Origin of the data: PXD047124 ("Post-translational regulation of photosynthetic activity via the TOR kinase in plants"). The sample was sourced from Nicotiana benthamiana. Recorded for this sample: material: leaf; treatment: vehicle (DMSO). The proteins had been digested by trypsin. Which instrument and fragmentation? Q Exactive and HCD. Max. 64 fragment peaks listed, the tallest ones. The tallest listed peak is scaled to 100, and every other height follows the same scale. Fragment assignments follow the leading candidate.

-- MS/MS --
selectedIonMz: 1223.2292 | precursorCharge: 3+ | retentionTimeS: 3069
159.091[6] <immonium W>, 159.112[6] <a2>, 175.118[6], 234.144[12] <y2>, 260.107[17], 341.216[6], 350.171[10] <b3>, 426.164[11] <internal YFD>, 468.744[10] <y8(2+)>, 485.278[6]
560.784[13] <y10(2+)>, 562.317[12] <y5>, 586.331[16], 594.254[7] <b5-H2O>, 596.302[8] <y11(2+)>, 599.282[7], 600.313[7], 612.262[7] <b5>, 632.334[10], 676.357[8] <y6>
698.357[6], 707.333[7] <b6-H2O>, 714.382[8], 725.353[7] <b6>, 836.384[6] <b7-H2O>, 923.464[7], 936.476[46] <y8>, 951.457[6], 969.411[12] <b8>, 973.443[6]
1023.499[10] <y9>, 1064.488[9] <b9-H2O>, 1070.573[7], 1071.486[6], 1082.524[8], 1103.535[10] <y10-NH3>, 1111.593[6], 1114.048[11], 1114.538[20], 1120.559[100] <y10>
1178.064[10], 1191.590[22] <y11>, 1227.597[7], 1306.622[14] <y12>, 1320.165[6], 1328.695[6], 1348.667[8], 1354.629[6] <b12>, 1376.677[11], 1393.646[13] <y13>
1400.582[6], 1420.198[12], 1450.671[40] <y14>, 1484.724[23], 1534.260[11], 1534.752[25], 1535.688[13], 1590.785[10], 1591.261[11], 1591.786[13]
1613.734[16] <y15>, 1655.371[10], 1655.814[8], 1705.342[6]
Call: SVYFDLEDLGNTTGQWDLYGSDAPSPYNSLQSK
Confidence: very high
Mods: none; Calculated monoisotopic mass: 3666.6638 Da; Mass error: +0.5 ppm; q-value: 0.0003; Observed mass: 3666.666 Da; Order not fixed by the main ion series: S1-Y3, F4-D5, E7-D8, L9-T12, T13-L18, P26-Y27, S29-Q31, S32-K33